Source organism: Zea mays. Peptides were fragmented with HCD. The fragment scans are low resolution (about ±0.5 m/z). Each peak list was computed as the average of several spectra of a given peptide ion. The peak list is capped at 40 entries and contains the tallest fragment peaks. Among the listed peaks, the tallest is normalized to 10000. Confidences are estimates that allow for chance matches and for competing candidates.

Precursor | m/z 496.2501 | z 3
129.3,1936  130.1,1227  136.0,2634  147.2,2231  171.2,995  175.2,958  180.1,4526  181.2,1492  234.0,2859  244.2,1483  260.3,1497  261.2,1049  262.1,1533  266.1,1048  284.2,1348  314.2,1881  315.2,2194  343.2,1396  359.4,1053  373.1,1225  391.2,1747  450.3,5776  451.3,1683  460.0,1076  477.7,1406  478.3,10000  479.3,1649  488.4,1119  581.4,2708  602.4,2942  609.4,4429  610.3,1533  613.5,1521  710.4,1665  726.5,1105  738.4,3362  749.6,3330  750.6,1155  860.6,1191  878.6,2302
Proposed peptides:
1. RASYMEFNEVLK (99%)
Chemical formula: C66H103N17O20S
Calculated mass: 1485.7286 Da
Intensity explained: 60%
Fragment ions:
y1	147.2
y3(2+)	180.1
y2	260.3
b3	315.2
y3	359.4
a4	450.3
b4	478.3
b4+i	479.3
y4	488.4
a5	581.4
y5	602.4
b5	609.4
b5+i	610.3
b6	738.4
y6	749.6
y6+i	750.6
y7	878.6